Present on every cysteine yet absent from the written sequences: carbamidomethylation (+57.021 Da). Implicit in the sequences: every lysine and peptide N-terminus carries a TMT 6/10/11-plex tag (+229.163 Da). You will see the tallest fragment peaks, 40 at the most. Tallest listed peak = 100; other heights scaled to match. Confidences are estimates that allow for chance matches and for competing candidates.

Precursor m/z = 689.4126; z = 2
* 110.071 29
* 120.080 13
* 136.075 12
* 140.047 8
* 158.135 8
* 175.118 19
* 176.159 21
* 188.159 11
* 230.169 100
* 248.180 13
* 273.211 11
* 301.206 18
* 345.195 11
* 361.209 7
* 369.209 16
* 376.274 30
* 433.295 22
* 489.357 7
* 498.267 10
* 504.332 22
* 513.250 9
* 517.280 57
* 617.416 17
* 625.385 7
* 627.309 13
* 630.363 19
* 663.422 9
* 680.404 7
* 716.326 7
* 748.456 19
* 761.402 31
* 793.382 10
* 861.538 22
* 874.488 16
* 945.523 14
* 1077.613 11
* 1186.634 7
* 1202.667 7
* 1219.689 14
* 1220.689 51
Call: ATDIMLAGK
Conf.: 99%
Close rivals: nothing close
PTMs: only the fixed ones; Formula: C55[13C]8H110N12[15N]2O17S; Precursor error: +0.2 ppm
Peak identities:
cleaved tag	230.17
a1	273.21
b1	301.21
y1	376.27
y2	433.30
y3	504.33
b3	517.28
y4	617.42
b4	630.36
p-H2O 2+	680.40
y5	748.46
b5	761.40
y6	861.54
b6	874.49
b7	945.52
y8	1077.61

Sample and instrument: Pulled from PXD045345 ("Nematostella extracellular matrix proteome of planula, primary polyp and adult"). Sample species: Nematostella vectensis. Experimental condition: material: decellularized mesoglea (extracellular matrix). Digestion: trypsin. What were the spectra measured on? Q Exactive.